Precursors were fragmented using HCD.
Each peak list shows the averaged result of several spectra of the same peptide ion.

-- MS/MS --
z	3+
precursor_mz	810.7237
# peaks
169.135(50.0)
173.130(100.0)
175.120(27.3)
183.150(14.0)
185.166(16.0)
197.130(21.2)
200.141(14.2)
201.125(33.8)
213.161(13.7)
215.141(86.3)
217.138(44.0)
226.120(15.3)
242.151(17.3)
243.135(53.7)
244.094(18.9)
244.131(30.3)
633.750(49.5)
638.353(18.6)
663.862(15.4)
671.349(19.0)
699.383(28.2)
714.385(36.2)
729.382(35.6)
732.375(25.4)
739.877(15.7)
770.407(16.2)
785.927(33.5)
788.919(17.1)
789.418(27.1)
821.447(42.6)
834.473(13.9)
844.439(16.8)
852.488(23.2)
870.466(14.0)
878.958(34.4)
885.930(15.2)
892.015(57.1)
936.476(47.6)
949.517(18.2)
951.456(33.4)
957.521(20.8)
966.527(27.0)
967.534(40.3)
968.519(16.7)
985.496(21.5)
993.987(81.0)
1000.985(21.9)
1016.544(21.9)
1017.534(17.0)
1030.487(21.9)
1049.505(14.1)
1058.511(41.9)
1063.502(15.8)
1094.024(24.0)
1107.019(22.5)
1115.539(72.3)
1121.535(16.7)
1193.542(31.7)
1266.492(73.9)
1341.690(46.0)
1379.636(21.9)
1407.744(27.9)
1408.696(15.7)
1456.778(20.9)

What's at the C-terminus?
Arginine, i.e. R.

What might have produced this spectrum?
SLNEDDDALMLEVAAEATRNPR - 99%

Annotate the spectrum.
y1 at 175.120, y12²⁺ at 663.862, y13²⁺ at 729.382, y14²⁺ at 785.927, y15²⁺ at 821.447, y16²⁺ at 878.958, y17²⁺ at 936.476, y18²⁺ at 993.987, y19²⁺ at 1058.511, y20²⁺ at 1115.539, b2 at 201.125, y19-H2O²⁺ at 1049.505, y20-NH3²⁺ at 1107.019, a2 at 173.130, internal-VAA at 242.151

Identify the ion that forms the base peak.
The peak at m/z 173.130 is assigned to a2, which represents the first 2 residues (SL), charge 1+, minus CO.

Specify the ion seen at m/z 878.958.
The peak at m/z 878.958 is y16²⁺: the last 16 residues (DALMLEVAAEATRNPR), charge 2+.